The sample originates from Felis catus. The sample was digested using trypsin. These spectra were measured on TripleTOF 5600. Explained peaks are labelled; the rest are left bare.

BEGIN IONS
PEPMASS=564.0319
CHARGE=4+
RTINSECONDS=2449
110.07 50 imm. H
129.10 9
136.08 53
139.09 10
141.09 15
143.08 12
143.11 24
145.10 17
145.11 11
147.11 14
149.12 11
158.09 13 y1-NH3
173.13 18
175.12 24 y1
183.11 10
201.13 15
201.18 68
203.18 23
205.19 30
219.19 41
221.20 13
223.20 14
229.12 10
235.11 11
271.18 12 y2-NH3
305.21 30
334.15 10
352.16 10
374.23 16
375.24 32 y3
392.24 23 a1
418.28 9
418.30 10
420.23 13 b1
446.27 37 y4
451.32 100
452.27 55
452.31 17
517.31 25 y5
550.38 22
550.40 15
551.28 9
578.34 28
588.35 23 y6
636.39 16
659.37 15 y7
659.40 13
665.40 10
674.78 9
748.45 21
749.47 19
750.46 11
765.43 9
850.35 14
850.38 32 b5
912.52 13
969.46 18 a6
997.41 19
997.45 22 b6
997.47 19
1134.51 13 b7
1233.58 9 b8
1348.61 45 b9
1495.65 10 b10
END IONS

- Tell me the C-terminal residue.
  The residue is arginine (R).

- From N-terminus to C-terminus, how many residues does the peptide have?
  Length: 18 residues.

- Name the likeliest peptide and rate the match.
  1) (+304.21)-DNDSNFHVDFVAAAASLR, probability 99%

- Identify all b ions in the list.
  b1, b5, b6, b7, b8, b9 and b10.

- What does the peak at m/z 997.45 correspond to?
  You are looking at b6 at m/z 997.45, which corresponds to the first 6 residues (DNDSNF), charge 1+.

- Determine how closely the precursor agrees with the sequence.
  Calculation gives m/z 564.0355, hence an error of -6.4 ppm.

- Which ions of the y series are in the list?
  y1, y3, y4, y5, y6 and y7.